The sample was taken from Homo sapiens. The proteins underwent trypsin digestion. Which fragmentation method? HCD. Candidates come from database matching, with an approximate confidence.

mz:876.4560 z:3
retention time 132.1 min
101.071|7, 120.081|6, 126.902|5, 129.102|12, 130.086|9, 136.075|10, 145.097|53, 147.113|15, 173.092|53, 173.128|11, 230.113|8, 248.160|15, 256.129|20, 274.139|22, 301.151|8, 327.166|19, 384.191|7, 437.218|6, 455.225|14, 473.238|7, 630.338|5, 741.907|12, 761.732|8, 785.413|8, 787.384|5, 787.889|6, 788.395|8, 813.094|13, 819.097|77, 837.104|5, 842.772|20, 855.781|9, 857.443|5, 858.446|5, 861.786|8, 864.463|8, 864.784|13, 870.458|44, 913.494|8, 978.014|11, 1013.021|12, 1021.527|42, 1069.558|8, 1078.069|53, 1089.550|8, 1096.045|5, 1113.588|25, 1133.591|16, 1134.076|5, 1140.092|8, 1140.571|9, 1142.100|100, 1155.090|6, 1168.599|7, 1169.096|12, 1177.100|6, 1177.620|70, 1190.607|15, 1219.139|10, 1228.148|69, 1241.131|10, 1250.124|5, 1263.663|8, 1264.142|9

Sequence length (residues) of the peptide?
26 residues long.

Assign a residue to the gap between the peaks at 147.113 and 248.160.
The residue mass of threonine (T) is 101.048, which matches the gap of 101.047.

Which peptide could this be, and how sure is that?
TATAGAISELTESRLRSGTGAFTTTK (prob. 0.99)

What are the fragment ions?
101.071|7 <unassigned>, 120.081|6 <imm. F>, 126.902|5 <unassigned>, 129.102|12 <y1-H2O>, 130.086|9 <y1-NH3>, 136.075|10 <unassigned>, 145.097|53 <a2>, 147.113|15 <y1>, 173.092|53 <b2>, 173.128|11 <unassigned>, 230.113|8 <internal TAG>, 248.160|15 <y2>, 256.129|20 <b3-H2O>, 274.139|22 <b3>, 301.151|8 <internal ATAG>, 327.166|19 <b4-H2O>, 384.191|7 <b5-H2O>, 437.218|6 <unassigned>, 455.225|14 <b6-H2O>, 473.238|7 <b6>, 630.338|5 <unassigned>, 741.907|12 <y14(2+)>, 761.732|8 <unassigned>, 785.413|8 <y23(3+)>, 787.384|5 <unassigned>, 787.889|6 <unassigned>, 788.395|8 <unassigned>, 813.094|13 <unassigned>, 819.097|77 <y24(3+)>, 837.104|5 <unassigned>, 842.772|20 <y25(3+)>, 855.781|9 <unassigned>, 857.443|5 <unassigned>, 858.446|5 <unassigned>, 861.786|8 <unassigned>, 864.463|8 <unassigned>, 864.784|13 <unassigned>, 870.458|44 <precursor-H2O(3+)>, 913.494|8 <y17(2+)>, 978.014|11 <y18(2+)>, 1013.021|12 <y19-NH3(2+)>, 1021.527|42 <y19(2+)>, 1069.558|8 <y20-NH3(2+)>, 1078.069|53 <y20(2+)>, 1089.550|8 <b22(2+)>, 1096.045|5 <unassigned>, 1113.588|25 <y21(2+)>, 1133.591|16 <y22-NH3(2+)>, 1134.076|5 <unassigned>, 1140.092|8 <b23(2+)>, 1140.571|9 <unassigned>, 1142.100|100 <y22(2+)>, 1155.090|6 <unassigned>, 1168.599|7 <unassigned>, 1169.096|12 <y23-NH3(2+)>, 1177.100|6 <unassigned>, 1177.620|70 <y23(2+)>, 1190.607|15 <b24(2+)>, 1219.139|10 <y24-H2O(2+)>, 1228.148|69 <y24(2+)>, 1241.131|10 <b25(2+)>, 1250.124|5 <unassigned>, 1263.663|8 <y25(2+)>, 1264.142|9 <unassigned>